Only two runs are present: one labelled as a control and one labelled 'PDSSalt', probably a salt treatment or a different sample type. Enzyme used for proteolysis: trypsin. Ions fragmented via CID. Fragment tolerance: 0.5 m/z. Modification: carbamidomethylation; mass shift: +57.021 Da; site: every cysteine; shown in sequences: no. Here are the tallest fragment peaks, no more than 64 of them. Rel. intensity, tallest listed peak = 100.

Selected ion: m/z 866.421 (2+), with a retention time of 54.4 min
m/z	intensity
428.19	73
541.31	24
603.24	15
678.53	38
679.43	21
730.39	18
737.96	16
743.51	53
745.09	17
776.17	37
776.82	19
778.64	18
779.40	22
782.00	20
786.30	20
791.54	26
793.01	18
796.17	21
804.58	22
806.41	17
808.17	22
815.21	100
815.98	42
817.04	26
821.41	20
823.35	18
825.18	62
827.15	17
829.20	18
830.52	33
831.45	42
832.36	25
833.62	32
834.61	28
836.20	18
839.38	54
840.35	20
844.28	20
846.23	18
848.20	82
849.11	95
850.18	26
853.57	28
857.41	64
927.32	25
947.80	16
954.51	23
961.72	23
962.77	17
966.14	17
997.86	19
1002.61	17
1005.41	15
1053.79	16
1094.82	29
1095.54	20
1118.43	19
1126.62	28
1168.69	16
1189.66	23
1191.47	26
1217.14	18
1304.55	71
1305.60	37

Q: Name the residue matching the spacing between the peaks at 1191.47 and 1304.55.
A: Difference 113.08, in line with leucine or isoleucine (L/I) (residue mass 113.08).

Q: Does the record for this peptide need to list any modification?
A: No, none.

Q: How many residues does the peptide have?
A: Length: 15 residues.

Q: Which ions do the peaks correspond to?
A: 428.19 y4, 541.31 y5, 678.53 y6, 825.18 y7, 954.51 y8, 1126.62 y10, 743.51 y13++, 793.01 y14++, 1191.47 b10, 1304.55 b11, 857.41 precursor-H2O++, 679.43 y6 isotope, 1305.60 b11 isotope

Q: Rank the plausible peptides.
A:
1) FVETEGDEFHLPVGR 99%

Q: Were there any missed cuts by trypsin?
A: The peptide contains none.

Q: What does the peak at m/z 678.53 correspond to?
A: m/z 678.53: y6, the last 6 residues (HLPVGR), charge 1+.

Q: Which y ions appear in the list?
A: y4, y5, y6, y7, y8, y10, y13 and y14.